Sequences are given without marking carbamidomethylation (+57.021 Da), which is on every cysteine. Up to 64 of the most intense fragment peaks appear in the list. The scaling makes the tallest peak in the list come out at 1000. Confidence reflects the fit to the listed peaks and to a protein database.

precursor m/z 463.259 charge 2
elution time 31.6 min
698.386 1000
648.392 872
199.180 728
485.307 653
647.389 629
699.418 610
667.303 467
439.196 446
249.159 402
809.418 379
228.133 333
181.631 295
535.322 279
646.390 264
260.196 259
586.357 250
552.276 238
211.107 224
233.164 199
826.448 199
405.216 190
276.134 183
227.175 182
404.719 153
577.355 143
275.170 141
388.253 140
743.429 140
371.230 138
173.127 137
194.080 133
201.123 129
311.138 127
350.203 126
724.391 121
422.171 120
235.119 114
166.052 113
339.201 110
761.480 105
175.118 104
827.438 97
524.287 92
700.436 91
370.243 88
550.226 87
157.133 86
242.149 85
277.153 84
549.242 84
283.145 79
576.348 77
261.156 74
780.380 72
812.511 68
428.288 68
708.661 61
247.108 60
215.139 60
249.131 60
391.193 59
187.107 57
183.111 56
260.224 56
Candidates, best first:
1. VQYFQIK (prob. 0.99)
Calculated mass: 924.5069 Da
Matched intensity: 30%
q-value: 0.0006
Protein: Vacuolar aminopeptidase 1 (APE1, P14904)
Protein positions: 441-447
Protein's organism: Saccharomyces cerevisiae
Observed mass: 924.503 Da
Order taken from the database: I6-K7
Labelled peaks: y2 at 260.196, y3 at 388.253, y4 at 535.322, y5 at 698.386, y6 at 826.448, b2 at 228.133, b3 at 391.193, y3-18 at 370.243, y3-17 at 371.230, y6-17 at 809.418, y6-17^2 at 405.216, b2-17 at 211.107, internal QYF at 439.196, internal YFQI at 552.276

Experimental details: The sample originates from Saccharomyces cerevisiae. The digesting enzyme was trypsin. Acquired on Orbitrap Eclipse with HCD.